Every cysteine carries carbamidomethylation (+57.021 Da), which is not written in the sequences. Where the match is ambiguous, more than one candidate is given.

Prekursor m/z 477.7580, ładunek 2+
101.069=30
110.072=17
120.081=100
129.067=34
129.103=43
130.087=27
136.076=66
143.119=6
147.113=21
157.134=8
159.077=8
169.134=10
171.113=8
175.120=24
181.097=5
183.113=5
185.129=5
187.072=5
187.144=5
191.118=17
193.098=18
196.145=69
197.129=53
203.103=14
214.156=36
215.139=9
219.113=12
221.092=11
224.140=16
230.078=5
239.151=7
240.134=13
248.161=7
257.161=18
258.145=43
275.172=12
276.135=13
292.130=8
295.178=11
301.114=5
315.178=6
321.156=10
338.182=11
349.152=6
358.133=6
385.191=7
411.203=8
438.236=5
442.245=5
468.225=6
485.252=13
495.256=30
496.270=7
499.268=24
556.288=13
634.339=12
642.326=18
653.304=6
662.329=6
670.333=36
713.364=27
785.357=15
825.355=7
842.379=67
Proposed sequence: QIAFGYQK, 0.99
PTMs: none; Elemental formula: C45H67N11O12; Calculated monoisotopic mass: 953.4971 Da; Precursor mass error: +4.6 ppm; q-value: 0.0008; From protein: PNPLA domain-containing protein (HMPREF9195_01885, A0AA87NPR4); Residues the ladder does not order: Q1-I2
Assignments: 120.081 immonium F | 129.103 y1-H2O | 130.087 y1-NH3 | 136.076 immonium Y | 147.113 y1 | 214.156 a2 | 224.140 b2-H2O | 257.161 y2-H2O | 258.145 y2-NH3 | 275.172 y2 | 276.135 internal AFG | 295.178 b3-H2O | 349.152 internal GYQ | 438.236 y3 | 442.245 b4-H2O | 495.256 y4 | 499.268 b5-H2O | 642.326 y5 | 662.329 b6-H2O | 713.364 y6
Likely co-fragmented peptide: IGDNAFYR (2+, m/z 478.24): 171.113 b2 | 175.120 y1 | 338.182 y2 | 485.252 y3 | 556.288 y4 | 670.333 y5 | 785.357 y6 | 842.379 y7

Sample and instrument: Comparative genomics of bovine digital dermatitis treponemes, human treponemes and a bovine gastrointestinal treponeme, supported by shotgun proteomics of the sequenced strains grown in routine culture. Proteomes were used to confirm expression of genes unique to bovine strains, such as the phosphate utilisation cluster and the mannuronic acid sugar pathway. Sample details: material: cell pellet. Peptides were produced with trypsin as the protease. The instrument used was Q Exactive.